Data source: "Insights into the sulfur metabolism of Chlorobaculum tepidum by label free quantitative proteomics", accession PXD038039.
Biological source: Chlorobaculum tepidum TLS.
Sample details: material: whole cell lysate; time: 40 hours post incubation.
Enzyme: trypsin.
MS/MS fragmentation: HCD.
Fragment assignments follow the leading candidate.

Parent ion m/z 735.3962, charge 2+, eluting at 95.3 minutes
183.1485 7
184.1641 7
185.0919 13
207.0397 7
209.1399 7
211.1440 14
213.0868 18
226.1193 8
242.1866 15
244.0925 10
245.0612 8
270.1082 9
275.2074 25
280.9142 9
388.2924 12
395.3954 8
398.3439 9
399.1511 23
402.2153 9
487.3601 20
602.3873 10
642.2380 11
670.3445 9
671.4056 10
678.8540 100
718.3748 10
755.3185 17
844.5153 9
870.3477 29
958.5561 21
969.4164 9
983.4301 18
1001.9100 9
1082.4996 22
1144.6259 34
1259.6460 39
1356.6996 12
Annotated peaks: a_2 at 183.15; int. PN[Deamidated]-28 at 185.09; b_2 at 211.14; int. PN[Deamidated] at 213.09; int. LK at 242.19; int. EN at 244.09; int. PN[Deamidated]G at 270.11; y_2 at 275.21; y_3 at 388.29; int. PN[Deamidated]GE at 399.15; y_4 at 487.36; y_5 at 602.39; int. PN[Deamidated]GENE at 642.24; y_12-17(2+) at 670.34; y_12(2+) at 678.85; b_7 at 755.32; y_7 at 844.52; y_8 at 958.56; b_9 at 983.43; b_10 at 1082.50; y_10 at 1144.63; y_11 at 1259.65; y_12 at 1356.70
Best match: IPN[Deamidated]GENELDVLKK, probability 99%
Modifications: deamidation on N3
Chemical formula: C64H108N16O23
Precursor error: +0.4 ppm
Share of listed intensity explained: 77%
Bond coverage: 10 of 12
From protein: DUF4295 domain-containing protein (CT1041, Q8KDK6)
Protein's organism: Chlorobaculum tepidum
Residues whose order the peaks leave open: G4-E5